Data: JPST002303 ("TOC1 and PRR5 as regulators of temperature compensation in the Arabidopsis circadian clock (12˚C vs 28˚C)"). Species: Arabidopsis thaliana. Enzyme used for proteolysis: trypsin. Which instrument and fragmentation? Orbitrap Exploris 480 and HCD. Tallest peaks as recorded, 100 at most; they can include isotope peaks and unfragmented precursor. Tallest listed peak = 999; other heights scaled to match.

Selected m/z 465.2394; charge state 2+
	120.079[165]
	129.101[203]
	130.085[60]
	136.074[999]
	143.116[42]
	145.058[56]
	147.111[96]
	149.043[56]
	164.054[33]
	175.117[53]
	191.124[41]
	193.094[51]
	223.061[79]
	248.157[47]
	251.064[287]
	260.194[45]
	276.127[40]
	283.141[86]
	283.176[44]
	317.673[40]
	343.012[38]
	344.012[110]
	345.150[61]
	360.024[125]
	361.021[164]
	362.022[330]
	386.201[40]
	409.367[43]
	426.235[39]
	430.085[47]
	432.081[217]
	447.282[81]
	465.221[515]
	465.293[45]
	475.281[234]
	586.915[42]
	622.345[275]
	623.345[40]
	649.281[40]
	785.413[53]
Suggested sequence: SGYFGASIK
Reliability: very high
Formula: C43H64N10O13
Precursor error: -1.3 ppm
Matched intensity: 44%
Bond coverage: 5 of 8
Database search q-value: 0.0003
Fragment assignments:
136.07,immonium Y
622.35,y6
475.28,y5
129.10,y1-H2O
120.08,immonium F
147.11,y1
130.09,y1-NH3
145.06,b2
785.41,y7
260.19,y2
623.35,y6 isotope